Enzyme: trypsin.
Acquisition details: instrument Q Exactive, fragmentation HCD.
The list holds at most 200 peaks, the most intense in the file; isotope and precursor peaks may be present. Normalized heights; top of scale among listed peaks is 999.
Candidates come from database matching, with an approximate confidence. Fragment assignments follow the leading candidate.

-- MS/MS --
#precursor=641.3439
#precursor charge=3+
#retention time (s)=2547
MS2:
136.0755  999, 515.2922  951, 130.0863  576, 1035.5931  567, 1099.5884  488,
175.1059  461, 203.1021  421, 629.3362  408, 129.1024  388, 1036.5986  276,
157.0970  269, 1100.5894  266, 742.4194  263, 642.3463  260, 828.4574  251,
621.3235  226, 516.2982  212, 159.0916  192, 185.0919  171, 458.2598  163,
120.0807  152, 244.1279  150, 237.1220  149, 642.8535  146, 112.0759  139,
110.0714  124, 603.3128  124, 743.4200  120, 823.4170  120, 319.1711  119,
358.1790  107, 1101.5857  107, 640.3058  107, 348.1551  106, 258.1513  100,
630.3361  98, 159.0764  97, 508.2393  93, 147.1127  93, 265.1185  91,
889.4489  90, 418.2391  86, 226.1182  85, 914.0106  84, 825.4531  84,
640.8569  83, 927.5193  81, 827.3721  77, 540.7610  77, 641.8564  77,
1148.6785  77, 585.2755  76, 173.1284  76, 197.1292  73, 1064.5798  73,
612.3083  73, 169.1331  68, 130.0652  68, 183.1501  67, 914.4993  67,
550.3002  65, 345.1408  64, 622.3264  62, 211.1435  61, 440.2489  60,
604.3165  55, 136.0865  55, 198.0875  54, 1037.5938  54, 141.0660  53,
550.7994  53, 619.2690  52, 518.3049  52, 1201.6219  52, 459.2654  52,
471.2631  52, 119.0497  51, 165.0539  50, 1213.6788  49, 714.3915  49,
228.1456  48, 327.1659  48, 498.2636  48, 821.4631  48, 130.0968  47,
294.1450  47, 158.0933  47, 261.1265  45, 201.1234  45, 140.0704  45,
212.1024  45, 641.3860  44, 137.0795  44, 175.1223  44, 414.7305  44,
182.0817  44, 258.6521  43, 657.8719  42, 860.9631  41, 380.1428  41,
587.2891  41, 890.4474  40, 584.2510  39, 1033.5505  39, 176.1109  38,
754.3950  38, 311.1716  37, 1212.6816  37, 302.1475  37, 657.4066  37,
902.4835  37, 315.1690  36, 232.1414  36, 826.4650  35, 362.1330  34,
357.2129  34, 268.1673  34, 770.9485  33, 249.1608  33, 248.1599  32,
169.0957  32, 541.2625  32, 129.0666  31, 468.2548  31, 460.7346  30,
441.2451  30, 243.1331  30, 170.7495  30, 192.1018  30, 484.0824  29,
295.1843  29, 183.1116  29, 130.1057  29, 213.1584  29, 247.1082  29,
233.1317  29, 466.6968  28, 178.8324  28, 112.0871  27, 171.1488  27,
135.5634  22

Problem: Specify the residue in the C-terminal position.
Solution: It is arginine (R).

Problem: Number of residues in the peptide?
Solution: 17 residues in total.

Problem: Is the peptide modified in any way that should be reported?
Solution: Yes - oxidation on M10.

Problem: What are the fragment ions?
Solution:
immonium R-NH3: 112.09
immonium Y: 136.08
immonium Y M+1: 137.08
y1-NH3: 158.09
internal PV-CO: 169.13
a2: 175.11
y1: 175.12
a2 M+1: 176.11
internal LP-CO: 183.15
b2-H2O: 185.09
internal PV: 197.13
b2: 203.10
internal LP: 211.14
internal NP: 212.10
y2: 232.14
internal LM[Oxidation]-CO: 233.13
internal TY-CO: 237.12
internal DK: 244.13
internal TY-H2O: 247.11
y5(2+): 258.15
y5(2+) M+1: 258.65
internal LM[Oxidation]: 261.13
internal TY: 265.12
y3-NH3: 302.15
internal NPV: 311.17
y6(2+): 315.17
y3: 319.17
b3-H2O: 348.16
internal DKL: 357.21
internal PLM[Oxidation]: 358.18
internal YTD-H2O: 362.13
internal YTD: 380.14
y4: 418.24
internal TDKL: 458.26
internal TDKL M+1: 459.27
b8(2+): 460.73
internal LPLM[Oxidation]: 471.26
y5-NH3: 498.26
internal YTDK: 508.24
y5: 515.29
y5 M+1: 516.30
y10(2+): 550.30
y10(2+) M+1: 550.80
y6-NH3: 612.31
y6: 629.34
y6 M+1: 630.34
y7: 742.42
y7 M+1: 743.42
b7: 823.42
y8-CH4SO: 825.45
y8: 889.45
y8 M+1: 890.45
b9: 1033.55
y10-CH4SO: 1035.59
y10-CH4SO M+1: 1036.60
y10-CH4SO M+2: 1037.59
y10: 1099.59
y10 M+1: 1100.59
y10 M+2: 1101.59
y11-CH4SO: 1148.68
y11: 1212.68
y11 M+1: 1213.68

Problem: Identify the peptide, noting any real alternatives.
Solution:
- TTYTDKLPLM[Oxidation]INPVSGR, 0.99

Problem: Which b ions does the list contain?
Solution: b2, b7, b8 and b9.

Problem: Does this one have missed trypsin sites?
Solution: Missed cleavages: 1; C-terminal to K6.

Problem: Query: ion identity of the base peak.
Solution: m/z 136.0755 corresponds to immonium Y, i.e. the immonium ion of tyrosine.